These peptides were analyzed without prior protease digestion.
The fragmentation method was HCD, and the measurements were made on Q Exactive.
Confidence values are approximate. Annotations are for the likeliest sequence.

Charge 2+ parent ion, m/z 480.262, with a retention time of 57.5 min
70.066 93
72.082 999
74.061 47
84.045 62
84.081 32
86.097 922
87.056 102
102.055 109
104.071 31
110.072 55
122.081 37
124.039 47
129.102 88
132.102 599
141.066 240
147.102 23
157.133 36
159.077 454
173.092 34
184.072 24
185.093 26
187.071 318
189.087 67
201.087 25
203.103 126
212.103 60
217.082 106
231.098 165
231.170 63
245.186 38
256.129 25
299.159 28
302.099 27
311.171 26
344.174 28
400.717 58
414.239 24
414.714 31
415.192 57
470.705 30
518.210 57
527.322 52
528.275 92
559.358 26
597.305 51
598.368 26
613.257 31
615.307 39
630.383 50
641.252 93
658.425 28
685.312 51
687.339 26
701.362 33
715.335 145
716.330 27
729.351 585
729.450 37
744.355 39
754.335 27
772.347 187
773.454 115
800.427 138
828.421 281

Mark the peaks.
y(1) +L 132.102
y(2) +L 245.186
y(5) +RSA 559.358
y(6) +V 658.425
y(7) +D 773.454
b(2) +GE 187.071
b(3) +D 302.099
b(7) 715.335
b(8) +L 828.421
b(8)(2+) 414.714
a(2) 159.077
a(7) 687.339
a(8) 800.427
V immonium 72.082
E-H2O immonium 84.045
L/I immonium 86.097
E immonium 102.055

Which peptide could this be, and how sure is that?
GEDVRSALL (high)

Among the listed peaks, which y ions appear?
y1, y2, y5, y6 and y7.

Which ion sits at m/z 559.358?
You are looking at y(5) at m/z 559.358, which corresponds to the last 5 residues (RSALL), charge 1+.